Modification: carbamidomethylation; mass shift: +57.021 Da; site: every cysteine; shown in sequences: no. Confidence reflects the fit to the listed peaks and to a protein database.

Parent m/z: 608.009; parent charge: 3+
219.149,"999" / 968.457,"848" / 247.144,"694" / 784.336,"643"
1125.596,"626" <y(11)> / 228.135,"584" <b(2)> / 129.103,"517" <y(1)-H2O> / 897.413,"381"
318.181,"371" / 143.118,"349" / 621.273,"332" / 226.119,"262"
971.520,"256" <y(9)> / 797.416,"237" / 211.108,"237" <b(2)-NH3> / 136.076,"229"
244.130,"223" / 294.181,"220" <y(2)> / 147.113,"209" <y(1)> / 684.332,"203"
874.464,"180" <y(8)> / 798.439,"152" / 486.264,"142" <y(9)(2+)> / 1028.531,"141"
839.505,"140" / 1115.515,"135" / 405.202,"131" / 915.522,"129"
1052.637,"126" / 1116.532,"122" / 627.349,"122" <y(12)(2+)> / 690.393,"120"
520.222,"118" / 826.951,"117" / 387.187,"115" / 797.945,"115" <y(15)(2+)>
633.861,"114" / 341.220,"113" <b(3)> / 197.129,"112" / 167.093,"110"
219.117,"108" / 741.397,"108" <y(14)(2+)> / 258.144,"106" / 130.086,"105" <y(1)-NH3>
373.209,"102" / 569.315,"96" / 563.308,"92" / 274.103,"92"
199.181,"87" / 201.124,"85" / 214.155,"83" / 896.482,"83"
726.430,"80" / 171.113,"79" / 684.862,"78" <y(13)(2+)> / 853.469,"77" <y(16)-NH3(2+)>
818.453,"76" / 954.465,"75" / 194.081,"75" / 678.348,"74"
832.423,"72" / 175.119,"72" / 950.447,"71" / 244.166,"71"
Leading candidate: VQILDKPGPPSGPIEFK (99%)
Mods: none
Calculated mass: 1821.0036 Da
Matched intensity: 28%
Backbone bonds with an ion: 9 of 16
Measured neutral mass: 1821.005 Da
Order taken from the database: V1-Q2, P7-G8, P10-E15

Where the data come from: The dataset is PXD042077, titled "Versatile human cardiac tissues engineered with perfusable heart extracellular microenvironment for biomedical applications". Sample species: Sus scrofa domesticus. Experimental condition: material: decellularized heart extracellular matrix hydrogel. Digestion: trypsin. Tandem mass spectra were obtained on Q Exactive HF by means of HCD fragmentation.